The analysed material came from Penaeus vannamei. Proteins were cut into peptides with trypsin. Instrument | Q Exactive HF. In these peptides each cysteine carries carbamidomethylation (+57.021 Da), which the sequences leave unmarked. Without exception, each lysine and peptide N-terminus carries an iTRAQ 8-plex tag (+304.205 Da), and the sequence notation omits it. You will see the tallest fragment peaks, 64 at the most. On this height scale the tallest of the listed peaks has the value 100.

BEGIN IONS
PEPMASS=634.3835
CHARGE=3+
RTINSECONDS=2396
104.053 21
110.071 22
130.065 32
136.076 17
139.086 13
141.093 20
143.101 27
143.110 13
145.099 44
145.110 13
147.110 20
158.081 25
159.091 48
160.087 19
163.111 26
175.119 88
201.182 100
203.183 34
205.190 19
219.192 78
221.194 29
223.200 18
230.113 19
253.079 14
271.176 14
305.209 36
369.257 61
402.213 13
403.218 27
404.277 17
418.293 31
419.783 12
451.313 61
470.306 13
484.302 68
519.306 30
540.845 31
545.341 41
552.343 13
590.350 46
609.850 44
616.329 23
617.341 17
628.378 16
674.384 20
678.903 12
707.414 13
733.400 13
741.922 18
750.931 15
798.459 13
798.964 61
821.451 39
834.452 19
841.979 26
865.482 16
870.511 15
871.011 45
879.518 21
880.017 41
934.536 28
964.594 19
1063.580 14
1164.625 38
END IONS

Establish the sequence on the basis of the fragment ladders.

The precursor m/z of 634.3835 at charge 3+ translates to a neutral mass of 1900.129 Da.

y ladder, starting at 19.018 for water plus a proton, read from the C-terminus:
y1 175.119: +156.101 = R
y(n) 545.341: +370.222 = residues left unassigned
y(n) 674.384: +129.043 = E
y(n) 821.451: +147.067 = F
y(n) 934.536: +113.085 = L/I
y(n) 1063.580: +129.044 = E
y(n) 1164.625: +101.045 = T
Gap between the last y ion and the whole peptide (MH+): 736.51 = K(+304.21) with the terminal +304.21

Sequence with mass gaps: KTELFE<gap 370.222>R. L = Leu or Ile.

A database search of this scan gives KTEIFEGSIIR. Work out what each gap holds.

- GSII: calculated 370.222, observed 370.222
The whole peptide comes to 1900.124 Da, against 1900.129 measured.

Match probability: 99%
Explained peaks:
- y1, 175.119
- y2-NH3, 271.176
- b1²⁺, 369.257
- b2²⁺, 419.783
- y4-H2O, 470.306
- b3²⁺, 484.302
- b4²⁺, 540.845
- y5, 545.341
- prec-H2O³⁺, 628.378
- y6, 674.384
- b6²⁺, 678.903
- b7²⁺, 707.414
- b8-H2O²⁺, 741.922
- b8²⁺, 750.931
- b9-H2O²⁺, 798.459
- b9-NH3²⁺, 798.964
- y7, 821.451
- y8, 934.536
- y9, 1063.580
- y10, 1164.625